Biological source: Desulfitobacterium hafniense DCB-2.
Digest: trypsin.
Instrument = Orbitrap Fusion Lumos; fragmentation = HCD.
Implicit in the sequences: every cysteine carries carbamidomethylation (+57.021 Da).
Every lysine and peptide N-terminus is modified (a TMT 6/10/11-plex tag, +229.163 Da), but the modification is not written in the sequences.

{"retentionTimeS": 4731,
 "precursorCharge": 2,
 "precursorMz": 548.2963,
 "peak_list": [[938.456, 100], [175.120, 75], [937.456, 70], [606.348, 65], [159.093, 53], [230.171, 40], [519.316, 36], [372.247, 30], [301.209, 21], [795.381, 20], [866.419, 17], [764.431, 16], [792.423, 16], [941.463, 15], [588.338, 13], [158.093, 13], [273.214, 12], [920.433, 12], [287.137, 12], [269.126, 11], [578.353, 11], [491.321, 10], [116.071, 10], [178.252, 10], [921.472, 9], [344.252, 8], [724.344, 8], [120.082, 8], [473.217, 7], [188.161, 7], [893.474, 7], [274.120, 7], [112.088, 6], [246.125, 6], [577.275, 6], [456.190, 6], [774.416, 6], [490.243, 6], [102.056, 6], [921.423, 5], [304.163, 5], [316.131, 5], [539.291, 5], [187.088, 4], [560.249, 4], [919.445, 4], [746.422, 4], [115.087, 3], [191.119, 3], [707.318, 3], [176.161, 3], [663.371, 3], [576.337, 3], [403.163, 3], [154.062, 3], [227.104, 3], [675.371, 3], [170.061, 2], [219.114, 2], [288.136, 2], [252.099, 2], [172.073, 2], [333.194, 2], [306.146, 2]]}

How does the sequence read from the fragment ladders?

With a charge of 2+, the precursor at m/z 548.2963 amounts to 1094.578 Da as a neutral molecule.

y series | from C-terminus | start H2O + H+ (19.018):
y1 175.120: +156.102 = R
y2 304.163: +129.043 = E
y3 490.243: +186.080 = W
y4 577.275: +87.032 = S
y5 724.344: +147.069 = F
y6 795.381: +71.037 = A
Whole peptide (MH+) minus the last y ion: 300.20 = A with the terminal +229.16

b series (read from the N-terminus; start 1.007, a proton):
b1 301.209: +300.202 = A with the terminal +229.16
b2 372.247: +71.038 = A
b3 519.316: +147.069 = F
b4 606.348: +87.032 = S
b5 792.423: +186.075 = W
b6 921.472: +129.049 = E
Last b ion to whole peptide (MH+, less water): 156.10 = R

Peptide: AAFSWER | calculated mass: 1094.571 Da.

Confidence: 99%
Ions assigned: y_1+ at 175.12 | y_2+ at 304.16 | y_3+ at 490.24 | y_4+ at 577.28 | y_5+ at 724.34 | y_6+ at 795.38 | b_1+ at 301.21 | b_2+ at 372.25 | b_3+ at 519.32 | b_4+ at 606.35 | b_5+ at 792.42 | b_6+ at 921.47 | y_1-NH3+ at 158.09 | y_2-NH3+ at 287.14 | y_3-NH3+ at 473.22 | y_4-NH3+ at 560.25 | y_5-NH3+ at 707.32 | b_4-H2O+ at 588.34 | b_5-H2O+ at 774.42 | a_1+ at 273.21 | a_2+ at 344.25 | a_3+ at 491.32 | a_4+ at 578.35 | a_5+ at 764.43 | a_6+ at 893.47 | prec-H2O++ at 539.29 | int(AF-CO) at 191.12 | int(AF) at 219.11 | int(SW-CO) at 246.13 | int(SW) at 274.12 | int(WE-CO) at 288.14 | int(AFS) at 306.15 | int(WE) at 316.13 | int(SWE) at 403.16 | immonium E at 102.06 | immonium R-NH3 at 112.09 | immonium F at 120.08 | immonium W at 159.09 | cleaved tag at 230.17